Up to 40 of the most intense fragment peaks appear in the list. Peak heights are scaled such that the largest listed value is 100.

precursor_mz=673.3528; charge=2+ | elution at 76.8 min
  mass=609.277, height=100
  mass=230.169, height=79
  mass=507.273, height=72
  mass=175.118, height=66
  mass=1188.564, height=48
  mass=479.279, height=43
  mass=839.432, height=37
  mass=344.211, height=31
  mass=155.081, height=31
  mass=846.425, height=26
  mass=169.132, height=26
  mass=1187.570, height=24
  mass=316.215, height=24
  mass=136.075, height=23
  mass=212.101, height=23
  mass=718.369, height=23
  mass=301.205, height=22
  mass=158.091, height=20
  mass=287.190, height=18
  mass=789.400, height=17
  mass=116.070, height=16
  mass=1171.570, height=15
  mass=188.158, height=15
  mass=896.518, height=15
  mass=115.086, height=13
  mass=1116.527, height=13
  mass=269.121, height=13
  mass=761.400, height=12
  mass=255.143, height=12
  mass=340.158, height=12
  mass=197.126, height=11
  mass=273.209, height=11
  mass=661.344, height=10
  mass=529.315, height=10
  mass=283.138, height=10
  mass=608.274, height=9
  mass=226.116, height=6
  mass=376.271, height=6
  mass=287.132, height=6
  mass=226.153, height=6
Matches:
* (tmt)-GGYPGGAGPVER [0.99]
Modifications: a TMT 6/10/11-plex tag on the N-terminus; Formula: C56[13C]4H93N16[15N]O18; Calculated mass: 1344.6989 Da; Precursor mass error: -5.8 ppm; Cleavages seen: 8 of 11; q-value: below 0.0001; Organism: Rattus norvegicus
Fragment matches: 136.075 [imm. Y], 155.081 [internal PG], 158.091 [y1-NH3], 169.132 [internal PV-CO], 175.118 [y1], 197.126 [internal PV], 212.101 [internal PGG], 226.116 [internal AGP], 230.169 [whole tag], 283.138 [internal PGGA], 287.132 [y2-NH3], 287.190 [b1], 316.215 [a2], 340.158 [internal PGGAG], 344.211 [b2], 479.279 [a3], 507.273 [b3], 661.344 [b5], 718.369 [b6], 789.400 [b7], 839.432 [y9], 846.425 [b8]

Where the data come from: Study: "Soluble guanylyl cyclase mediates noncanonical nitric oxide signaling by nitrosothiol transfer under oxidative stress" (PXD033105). Species listed for the study: Mus musculus and Rattus norvegicus. Protein digestion was performed with trypsin. The data come from Q Exactive HF.